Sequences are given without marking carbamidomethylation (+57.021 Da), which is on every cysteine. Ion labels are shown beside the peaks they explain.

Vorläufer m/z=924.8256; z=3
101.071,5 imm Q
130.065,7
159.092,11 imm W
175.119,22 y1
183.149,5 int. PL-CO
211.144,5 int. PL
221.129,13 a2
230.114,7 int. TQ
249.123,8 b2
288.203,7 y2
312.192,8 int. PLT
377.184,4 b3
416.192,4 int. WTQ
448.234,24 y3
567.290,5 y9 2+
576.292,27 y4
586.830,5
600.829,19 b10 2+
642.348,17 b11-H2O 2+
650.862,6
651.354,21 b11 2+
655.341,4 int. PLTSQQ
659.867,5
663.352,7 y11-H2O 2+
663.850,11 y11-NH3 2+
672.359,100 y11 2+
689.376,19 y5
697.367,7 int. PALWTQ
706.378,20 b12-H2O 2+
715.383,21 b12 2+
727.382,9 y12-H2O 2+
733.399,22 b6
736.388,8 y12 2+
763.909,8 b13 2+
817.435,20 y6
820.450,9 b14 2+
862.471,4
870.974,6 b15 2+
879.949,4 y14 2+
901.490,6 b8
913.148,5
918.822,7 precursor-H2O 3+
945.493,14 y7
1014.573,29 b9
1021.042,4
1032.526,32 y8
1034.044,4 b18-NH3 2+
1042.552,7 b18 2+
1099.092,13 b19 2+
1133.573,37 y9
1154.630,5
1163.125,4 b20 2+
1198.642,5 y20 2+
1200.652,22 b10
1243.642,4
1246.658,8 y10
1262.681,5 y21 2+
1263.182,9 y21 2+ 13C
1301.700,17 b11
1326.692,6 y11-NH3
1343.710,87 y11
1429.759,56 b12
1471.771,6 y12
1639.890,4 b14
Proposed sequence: TFQSLRPALWTQPLTSQQLQCIR, 0.99
Modifications: only the fixed ones
Molecular formula: C123H198N36O35S
Calculated mass: 2771.4541 Da
Explained intensity: 95%

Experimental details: Sample conditions: run type: standard. Fragmented by HCD. Origin: chemical peptide synthesis.